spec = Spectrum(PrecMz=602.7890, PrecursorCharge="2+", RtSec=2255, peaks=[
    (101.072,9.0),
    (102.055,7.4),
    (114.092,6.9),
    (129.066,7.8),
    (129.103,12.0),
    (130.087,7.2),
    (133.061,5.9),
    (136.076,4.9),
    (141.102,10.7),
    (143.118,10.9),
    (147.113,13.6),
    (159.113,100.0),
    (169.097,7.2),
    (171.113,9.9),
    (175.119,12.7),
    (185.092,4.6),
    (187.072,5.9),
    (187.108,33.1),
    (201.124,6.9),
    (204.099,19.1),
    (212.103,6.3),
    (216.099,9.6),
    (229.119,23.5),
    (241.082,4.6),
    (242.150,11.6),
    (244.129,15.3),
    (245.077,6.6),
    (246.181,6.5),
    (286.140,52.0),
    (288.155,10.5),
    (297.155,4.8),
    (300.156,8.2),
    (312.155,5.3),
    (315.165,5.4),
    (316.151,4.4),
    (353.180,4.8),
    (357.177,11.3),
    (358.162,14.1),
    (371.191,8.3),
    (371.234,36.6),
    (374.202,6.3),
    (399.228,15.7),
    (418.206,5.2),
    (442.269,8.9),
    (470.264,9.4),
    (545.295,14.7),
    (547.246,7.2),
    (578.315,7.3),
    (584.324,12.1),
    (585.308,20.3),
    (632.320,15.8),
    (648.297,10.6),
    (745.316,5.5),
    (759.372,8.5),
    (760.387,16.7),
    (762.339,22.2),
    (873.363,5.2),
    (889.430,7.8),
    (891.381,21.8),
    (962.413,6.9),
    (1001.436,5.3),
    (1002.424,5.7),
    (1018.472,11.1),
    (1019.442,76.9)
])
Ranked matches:
#1 SVEEGASPVDSK: 99%
Mods: none | Molecular formula: C49H81N13O22 | Mass error: +1.3 ppm | Matched intensity: 31% | Backbone bonds with an ion: 5 of 11 | Source protein: Tankyrase 1 binding protein 1 (TNKS1BP1, A0A8V1A0V8) | Protein positions: 1640-1651 | Taxon: Gallus gallus
Identified fragments: 102.06 imm. E; 129.10 y1-H2O; 130.09 y1-NH3; 147.11 y1; 159.11 a2; 169.10 b2-H2O; 187.11 b2; 216.10 internal GAS; 288.16 a3; 312.16 internal PVD; 316.15 b3; 358.16 internal VEE; 545.30 y5; 760.39 y8; 889.43 y9; 1018.47 y10

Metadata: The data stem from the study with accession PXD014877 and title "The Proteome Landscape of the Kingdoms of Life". Experimental condition: organism: Gallus gallus; fraction: high-pH fraction 7. The proteins had been digested by trypsin. Instrument and fragmentation method: Q Exactive, HCD.